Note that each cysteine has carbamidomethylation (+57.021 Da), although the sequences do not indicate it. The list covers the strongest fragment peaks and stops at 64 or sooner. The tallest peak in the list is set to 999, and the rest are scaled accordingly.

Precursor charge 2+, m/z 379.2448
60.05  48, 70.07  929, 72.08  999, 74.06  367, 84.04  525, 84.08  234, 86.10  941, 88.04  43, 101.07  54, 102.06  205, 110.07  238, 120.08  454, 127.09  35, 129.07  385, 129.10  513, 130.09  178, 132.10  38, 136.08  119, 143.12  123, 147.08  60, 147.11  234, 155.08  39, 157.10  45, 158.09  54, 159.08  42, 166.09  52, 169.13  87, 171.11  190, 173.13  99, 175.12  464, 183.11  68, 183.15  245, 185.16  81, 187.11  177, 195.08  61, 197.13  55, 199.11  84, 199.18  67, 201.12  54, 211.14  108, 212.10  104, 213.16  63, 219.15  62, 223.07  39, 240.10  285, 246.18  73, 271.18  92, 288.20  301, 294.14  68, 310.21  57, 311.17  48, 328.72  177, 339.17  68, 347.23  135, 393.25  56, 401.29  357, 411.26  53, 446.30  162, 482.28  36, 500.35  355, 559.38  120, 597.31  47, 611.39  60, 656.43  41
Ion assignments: 72.08 is Imm-V, 86.10 is Imm-L/I, 70.07 is Imm-P, 129.10 is y1-H2O, 74.06 is a1, 183.15 is int(PI-CO), 84.08 is Imm-K-NH3, 147.11 is y1, 171.11 is a2, 130.09 is y1-NH3, 328.72 is y6++, 446.30 is y4, 347.23 is y3, 559.38 is y5, 211.14 is int(PI), 173.13 is int(VT-CO), 199.11 is b2, 185.16 is int(IV-CO), 246.18 is y2, 183.11 is int(VT-H2O), 213.16 is int(IV), 310.21 is int(PIV), 393.25 is b4-H2O, 201.12 is int(VT), 411.26 is b4, 656.43 is y6
Peptide matches:
* TPIVTVK	confident, 99%
Molecular formula: C35H64N8O10 | Precursor mass error: +0.7 ppm | Cleavages seen: 6 of 6 | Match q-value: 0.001 | Stretches of unproven order: none

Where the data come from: The analysed material came from Danio rerio. Recorded for this sample: material: whole larvae; time: 6 days post fertilization. Protease: trypsin. Spectra from Q Exactive.